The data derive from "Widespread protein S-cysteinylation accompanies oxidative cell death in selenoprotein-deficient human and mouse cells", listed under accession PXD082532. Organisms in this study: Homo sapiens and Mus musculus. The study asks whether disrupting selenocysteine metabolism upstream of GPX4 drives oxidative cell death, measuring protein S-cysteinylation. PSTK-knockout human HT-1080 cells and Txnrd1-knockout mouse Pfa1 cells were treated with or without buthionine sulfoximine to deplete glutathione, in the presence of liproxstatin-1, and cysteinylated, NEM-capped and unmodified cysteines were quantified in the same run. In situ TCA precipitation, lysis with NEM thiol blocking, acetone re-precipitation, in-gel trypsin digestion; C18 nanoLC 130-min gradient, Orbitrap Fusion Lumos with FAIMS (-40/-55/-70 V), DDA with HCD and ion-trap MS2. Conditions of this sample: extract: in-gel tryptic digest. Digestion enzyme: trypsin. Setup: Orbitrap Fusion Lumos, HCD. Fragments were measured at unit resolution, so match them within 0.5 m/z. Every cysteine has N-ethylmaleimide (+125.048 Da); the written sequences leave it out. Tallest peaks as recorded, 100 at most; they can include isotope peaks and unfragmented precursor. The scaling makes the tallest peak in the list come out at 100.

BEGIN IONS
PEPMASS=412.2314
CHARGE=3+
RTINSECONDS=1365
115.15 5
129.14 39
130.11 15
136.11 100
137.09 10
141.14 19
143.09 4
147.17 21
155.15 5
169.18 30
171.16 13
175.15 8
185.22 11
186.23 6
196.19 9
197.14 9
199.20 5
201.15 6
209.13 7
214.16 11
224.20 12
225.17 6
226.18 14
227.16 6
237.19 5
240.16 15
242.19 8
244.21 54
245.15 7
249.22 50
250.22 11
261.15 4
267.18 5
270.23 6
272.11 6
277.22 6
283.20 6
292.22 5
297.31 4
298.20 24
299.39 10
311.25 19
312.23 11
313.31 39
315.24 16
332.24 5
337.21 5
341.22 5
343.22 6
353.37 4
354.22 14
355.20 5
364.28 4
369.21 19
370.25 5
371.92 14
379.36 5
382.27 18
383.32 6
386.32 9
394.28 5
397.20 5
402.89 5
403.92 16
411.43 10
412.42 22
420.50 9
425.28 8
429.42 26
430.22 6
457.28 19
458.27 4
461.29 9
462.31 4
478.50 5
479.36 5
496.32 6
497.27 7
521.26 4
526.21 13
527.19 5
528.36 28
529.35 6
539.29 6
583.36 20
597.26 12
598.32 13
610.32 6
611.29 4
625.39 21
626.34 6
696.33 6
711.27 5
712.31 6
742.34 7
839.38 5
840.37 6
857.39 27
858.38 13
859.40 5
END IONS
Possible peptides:
- (+42.01)-AKPAEAPAAAAPK [90%]
Modified residues: acetylation on the N-terminus
Formula: C55H91N15O17
Theoretical neutral mass: 1233.6717 Da
Matched intensity: 37%
Backbone bonds with an ion: 9 of 12
From protein: Dihydrolipoyllysine-residue succinyltransferase component of 2-oxoglutarate dehydrogenase complex, mitochondrial (DLST, P36957)
Order not fixed by the main ion series: A1-K2, P3-E5
Assigned peaks:
* 244.21 = y2
* 129.14 = y1-18
* 313.31 = y7^2
* 528.36 = y6
* 298.20 = y3-17
* 625.39 = y7
* 147.17 = y1
* 369.21 = y4-17
* 457.28 = y5
* 311.25 = a3
* 382.27 = a4
* 315.24 = y3
* 354.22 = b7^2
* 226.18 = y2-18
* 224.20 = b2-18
* 214.16 = a2
* 386.32 = y4
* 425.28 = b9^2
* 242.19 = b2
* 497.27 = y11^2
* 626.34 = y7 isotope
* 529.35 = y6 isotope
* 496.32 = b11^2
* 610.32 = b6
* 539.29 = b5
* 370.25 = y4-17 isotope
* 521.26 = b5-18
* 458.27 = y5 isotope